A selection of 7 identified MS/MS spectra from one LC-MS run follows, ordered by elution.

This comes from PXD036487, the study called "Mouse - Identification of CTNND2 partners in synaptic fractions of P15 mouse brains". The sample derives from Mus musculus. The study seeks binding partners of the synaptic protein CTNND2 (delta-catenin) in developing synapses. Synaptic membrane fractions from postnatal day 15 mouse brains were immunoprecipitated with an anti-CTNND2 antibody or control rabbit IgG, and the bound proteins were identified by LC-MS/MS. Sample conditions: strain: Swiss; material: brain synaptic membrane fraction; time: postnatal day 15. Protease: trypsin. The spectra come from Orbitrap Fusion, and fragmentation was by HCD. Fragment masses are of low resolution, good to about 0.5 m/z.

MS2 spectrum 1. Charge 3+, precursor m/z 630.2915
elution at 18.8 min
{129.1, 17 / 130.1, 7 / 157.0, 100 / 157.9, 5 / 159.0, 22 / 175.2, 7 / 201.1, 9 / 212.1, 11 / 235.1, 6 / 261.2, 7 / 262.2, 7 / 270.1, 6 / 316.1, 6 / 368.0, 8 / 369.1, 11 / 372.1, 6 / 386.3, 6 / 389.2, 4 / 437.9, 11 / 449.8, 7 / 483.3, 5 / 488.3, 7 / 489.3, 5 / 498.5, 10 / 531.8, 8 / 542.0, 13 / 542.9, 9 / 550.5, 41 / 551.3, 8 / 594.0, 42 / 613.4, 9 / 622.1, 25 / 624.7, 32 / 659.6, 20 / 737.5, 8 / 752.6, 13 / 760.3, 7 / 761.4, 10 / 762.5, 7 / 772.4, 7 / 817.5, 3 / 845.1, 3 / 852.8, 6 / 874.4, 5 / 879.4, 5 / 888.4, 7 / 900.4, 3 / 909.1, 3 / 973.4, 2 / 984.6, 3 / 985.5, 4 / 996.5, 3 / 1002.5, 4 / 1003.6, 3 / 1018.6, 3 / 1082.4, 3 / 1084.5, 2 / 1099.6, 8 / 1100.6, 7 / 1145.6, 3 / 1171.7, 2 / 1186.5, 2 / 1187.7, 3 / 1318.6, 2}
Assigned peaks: 129.1 y1-H2O or b3 2+; 159.0 imm W; 261.2 y2; 368.0 b4-H2O; 369.1 b4-NH3; 386.3 b4; 389.2 y3; 550.5 y9 2+; 594.0 y10 2+; 613.4 y5-H2O; 624.7 precursor-H2O 3+; 659.6 y11 2+; 752.6 y12 2+; 760.3 y6; 888.4 y7; 985.5 y8-NH3; 1002.5 y8; 1003.6 y8 isotope; 1099.6 y9; 1100.6 y9 isotope; 1186.5 y10
Best hit: QGAEWMSPNQENKQNK, 99%
Mass error: -0.4 ppm; Precursor neutral mass: 1887.853 Da; Stretches of unproven order: Q1-E4, E11-K13, N15-K16

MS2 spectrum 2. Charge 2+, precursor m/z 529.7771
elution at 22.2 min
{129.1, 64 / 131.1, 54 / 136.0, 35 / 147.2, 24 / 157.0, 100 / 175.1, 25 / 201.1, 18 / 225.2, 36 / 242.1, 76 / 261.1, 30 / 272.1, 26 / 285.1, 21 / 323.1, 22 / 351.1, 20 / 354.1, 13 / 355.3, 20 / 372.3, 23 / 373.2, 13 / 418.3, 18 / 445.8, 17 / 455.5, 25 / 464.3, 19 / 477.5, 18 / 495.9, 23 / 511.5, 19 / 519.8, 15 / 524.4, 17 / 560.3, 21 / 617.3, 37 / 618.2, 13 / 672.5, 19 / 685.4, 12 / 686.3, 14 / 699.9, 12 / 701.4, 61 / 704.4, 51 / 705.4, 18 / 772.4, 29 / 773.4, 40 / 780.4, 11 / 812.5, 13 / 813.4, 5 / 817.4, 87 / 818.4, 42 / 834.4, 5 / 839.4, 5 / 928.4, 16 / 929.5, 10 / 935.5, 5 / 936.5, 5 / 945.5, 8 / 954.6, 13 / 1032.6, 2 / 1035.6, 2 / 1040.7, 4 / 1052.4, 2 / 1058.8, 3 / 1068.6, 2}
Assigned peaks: 129.1 y1-H2O; 147.2 y1; 225.2 b2-NH3; 242.1 b2; 261.1 y2; 355.3 b3; 560.3 y5; 617.3 y6; 618.2 y6 isotope; 686.3 y7-H2O; 704.4 y7; 705.4 y7 isotope; 780.4 b8-H2O; 817.4 y8; 818.4 y8 isotope; 928.4 y9-NH3; 929.5 y9-NH3 isotope; 945.5 y9
Best hit: LQLSGPSDNK, 99%
Mass error: -0.7 ppm; Precursor neutral mass: 1057.540 Da; Stretches of unproven order: P6-D8

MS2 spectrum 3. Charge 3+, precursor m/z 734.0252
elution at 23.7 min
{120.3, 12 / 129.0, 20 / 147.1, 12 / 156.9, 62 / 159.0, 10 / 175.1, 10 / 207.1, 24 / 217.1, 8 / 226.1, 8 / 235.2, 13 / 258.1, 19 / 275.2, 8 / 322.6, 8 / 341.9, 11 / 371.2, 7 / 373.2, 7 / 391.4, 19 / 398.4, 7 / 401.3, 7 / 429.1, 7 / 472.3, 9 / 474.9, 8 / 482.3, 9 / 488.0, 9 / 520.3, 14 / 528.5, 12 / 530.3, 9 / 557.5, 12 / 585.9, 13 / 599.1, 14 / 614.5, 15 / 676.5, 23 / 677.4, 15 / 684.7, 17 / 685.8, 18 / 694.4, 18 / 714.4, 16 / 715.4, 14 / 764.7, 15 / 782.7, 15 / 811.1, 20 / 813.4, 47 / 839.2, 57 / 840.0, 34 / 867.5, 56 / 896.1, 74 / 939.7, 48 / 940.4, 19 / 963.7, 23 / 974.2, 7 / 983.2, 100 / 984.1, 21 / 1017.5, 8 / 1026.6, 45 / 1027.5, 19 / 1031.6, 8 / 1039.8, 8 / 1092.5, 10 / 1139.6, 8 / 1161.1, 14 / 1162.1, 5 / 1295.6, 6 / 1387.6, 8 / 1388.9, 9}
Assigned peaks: 129.0 y1-H2O; 147.1 y1; 159.0 imm W; 258.1 y2-NH3 or b4 2+; 275.2 y2; 322.6 b5 2+; 373.2 y3-NH3; 429.1 a3; 520.3 b9 2+ or y14 3+; 676.5 y6; 694.4 y12 2+; 714.4 b6; 813.4 b7; 963.7 b17 2+; 1387.6 y12
Best hit: WRNGEAVPEDEQISAKDQK, 90%
Mass error: -0.8 ppm; Precursor neutral mass: 2199.054 Da; Stretches of unproven order: W1-E5, P8-I13, S14-D17

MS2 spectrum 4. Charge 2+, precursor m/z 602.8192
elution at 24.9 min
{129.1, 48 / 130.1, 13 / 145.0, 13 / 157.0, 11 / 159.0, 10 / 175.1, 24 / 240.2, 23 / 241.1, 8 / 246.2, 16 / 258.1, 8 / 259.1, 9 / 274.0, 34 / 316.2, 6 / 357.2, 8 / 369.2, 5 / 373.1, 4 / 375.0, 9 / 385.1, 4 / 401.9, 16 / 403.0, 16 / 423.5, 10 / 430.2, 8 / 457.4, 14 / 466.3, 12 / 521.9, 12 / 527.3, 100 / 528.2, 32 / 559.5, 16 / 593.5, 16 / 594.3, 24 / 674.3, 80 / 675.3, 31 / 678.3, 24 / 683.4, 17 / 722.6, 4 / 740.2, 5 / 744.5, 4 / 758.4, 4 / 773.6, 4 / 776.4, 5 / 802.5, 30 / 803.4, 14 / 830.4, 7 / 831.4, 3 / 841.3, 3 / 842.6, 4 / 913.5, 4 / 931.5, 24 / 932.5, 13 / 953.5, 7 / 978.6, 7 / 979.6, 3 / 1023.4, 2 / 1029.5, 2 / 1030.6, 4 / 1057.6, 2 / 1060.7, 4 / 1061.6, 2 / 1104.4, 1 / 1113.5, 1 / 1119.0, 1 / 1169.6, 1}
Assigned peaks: 145.0 b2; 157.0 y1-H2O; 175.1 y1; 246.2 a3; 274.0 b3 or y2; 373.1 y3; 375.0 a4; 385.1 b4-H2O; 401.9 y7 2+; 430.2 y4; 457.4 y8-H2O 2+ or b9-H2O 2+; 466.3 y8 2+ or b9 2+; 521.9 y9-H2O 2+; 527.3 y5; 528.2 y5 isotope; 559.5 y10 2+; 593.5 precursor-H2O 2+; 674.3 y6; 675.3 y6 isotope; 678.3 b6; 758.4 b7-NH3; 802.5 y7; 803.4 y7 isotope; 931.5 y8; 932.5 y8 isotope; 1030.6 b10; 1060.7 y9; 1061.6 y9 isotope
Best hit: SGEEKFPGVVR, 99%
Mass error: -0.8 ppm; Precursor neutral mass: 1203.624 Da; Stretches of unproven order: none

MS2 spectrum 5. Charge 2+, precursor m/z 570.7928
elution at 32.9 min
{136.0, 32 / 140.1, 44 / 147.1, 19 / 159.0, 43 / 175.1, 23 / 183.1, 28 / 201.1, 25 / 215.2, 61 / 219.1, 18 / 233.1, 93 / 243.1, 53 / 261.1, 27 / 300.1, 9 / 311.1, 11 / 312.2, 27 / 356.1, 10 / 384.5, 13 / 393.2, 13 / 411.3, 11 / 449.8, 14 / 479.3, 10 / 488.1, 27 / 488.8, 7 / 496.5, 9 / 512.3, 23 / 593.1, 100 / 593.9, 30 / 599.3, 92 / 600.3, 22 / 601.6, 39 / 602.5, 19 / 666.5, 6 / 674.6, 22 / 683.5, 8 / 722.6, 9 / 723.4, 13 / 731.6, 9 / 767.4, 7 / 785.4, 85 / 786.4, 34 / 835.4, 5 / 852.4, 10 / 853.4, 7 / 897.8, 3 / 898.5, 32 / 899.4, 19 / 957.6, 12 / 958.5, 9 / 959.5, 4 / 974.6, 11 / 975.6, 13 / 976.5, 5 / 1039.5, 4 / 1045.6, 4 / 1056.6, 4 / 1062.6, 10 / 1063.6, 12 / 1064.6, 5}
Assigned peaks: 159.0 imm W; 175.1 y1; 215.2 a2; 243.1 b2; 300.1 y5 2+; 312.2 y2; 356.1 b3; 393.2 y6 2+; 449.8 y7 2+; 512.3 y4; 599.3 y5; 600.3 y5 isotope; 767.4 y6-H2O; 785.4 y6; 786.4 y6 isotope; 898.5 y7; 899.4 y7 isotope
Best hit: ELLWSAEHR, 99%
Mass error: -1.1 ppm; Precursor neutral mass: 1139.571 Da; Stretches of unproven order: E1-L2, A6-E7

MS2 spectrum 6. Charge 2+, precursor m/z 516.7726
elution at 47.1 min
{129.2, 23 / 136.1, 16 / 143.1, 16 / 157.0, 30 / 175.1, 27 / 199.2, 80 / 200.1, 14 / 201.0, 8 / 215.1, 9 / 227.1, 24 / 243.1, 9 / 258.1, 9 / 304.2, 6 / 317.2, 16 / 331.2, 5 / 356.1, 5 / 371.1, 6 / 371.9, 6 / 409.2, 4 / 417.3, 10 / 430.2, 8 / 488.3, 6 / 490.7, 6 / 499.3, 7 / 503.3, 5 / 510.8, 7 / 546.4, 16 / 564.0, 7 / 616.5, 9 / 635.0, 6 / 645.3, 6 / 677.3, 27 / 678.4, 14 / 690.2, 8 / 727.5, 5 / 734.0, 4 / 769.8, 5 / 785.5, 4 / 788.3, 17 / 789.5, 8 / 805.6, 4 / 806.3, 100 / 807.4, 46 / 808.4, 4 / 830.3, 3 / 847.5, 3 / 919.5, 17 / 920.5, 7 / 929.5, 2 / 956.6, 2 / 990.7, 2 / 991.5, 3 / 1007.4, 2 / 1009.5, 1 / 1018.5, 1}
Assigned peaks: 175.1 y1; 199.2 a2; 227.1 b2; 304.2 y2; 356.1 b3; 417.3 y3; 546.4 y4; 677.3 y5; 678.4 y5 isotope; 788.3 y6-H2O; 789.5 y6-H2O isotope; 806.3 y6; 807.4 y6 isotope; 919.5 y7; 920.5 y7 isotope
Best hit: LIEMEIER, 99%
Mass error: -1.4 ppm; Precursor neutral mass: 1031.531 Da; Stretches of unproven order: none

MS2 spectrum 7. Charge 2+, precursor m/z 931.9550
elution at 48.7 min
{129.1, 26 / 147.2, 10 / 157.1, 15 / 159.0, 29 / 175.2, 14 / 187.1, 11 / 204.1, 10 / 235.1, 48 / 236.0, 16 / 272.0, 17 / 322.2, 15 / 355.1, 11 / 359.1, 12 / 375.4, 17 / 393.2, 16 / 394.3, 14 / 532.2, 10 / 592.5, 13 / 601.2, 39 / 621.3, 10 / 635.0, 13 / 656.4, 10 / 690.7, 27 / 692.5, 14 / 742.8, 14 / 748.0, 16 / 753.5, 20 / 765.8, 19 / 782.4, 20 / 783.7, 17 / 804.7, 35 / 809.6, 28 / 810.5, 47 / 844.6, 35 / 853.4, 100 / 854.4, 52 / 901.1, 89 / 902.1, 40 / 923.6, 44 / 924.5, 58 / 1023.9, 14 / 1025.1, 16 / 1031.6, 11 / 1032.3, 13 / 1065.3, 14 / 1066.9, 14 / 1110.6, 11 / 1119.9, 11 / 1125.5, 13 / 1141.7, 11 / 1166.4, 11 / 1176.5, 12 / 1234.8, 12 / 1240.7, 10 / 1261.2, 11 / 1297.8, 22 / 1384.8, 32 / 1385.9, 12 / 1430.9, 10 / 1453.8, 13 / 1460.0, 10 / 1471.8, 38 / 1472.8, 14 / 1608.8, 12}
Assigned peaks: 157.1 y1-H2O; 159.0 b2; 175.2 y1; 272.0 y2; 393.2 b4; 692.5 y13 2+; 782.4 y6; 804.7 y15 2+; 853.4 y7; 854.4 y7 isotope; 924.5 y8; 1110.6 y10; 1453.8 y14-NH3
Best hit: ASPHSSGESVAAFSLYPR, 99%
Mass error: -0.2 ppm; Precursor neutral mass: 1861.895 Da; Stretches of unproven order: A1-S2, S6-E8, S9-V10, F13-Y16